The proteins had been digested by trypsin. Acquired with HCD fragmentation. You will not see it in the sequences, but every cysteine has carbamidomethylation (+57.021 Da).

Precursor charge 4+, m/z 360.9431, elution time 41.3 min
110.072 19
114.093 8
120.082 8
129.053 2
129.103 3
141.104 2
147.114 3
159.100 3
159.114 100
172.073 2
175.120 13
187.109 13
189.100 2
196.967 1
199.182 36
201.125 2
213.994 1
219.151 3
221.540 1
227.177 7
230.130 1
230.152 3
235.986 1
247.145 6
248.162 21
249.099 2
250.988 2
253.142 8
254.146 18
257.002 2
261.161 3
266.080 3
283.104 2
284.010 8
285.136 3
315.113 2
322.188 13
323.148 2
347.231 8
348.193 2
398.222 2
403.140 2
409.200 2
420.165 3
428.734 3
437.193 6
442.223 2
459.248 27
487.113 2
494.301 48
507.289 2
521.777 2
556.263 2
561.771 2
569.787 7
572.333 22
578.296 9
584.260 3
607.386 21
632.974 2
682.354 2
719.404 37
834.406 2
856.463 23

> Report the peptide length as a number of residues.
Residues: 12.

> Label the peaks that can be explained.
175.12  y1
322.19  y2
459.25  y3
230.13  y3++
572.33  y4
719.40  y5
856.46  y6
428.73  y6++
578.30  y9++
187.11  b2
442.22  y3-NH3
569.79  y9-NH3++
159.11  a2
172.07  internal NG
261.16  internal FL
285.14  internal HF
323.15  internal GQH
398.22  internal HFL
437.19  internal NGQH
110.07  imm. H
120.08  imm. F

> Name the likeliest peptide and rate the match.
VSVNGQHFLHFR, almost certain, 99%

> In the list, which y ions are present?
y1, y2, y3, y4, y5, y6 and y9.

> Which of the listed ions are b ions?
b2.

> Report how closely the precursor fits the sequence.
m/z (calc) = 360.9428; error = +0.7 ppm.

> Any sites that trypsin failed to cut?
No site was missed.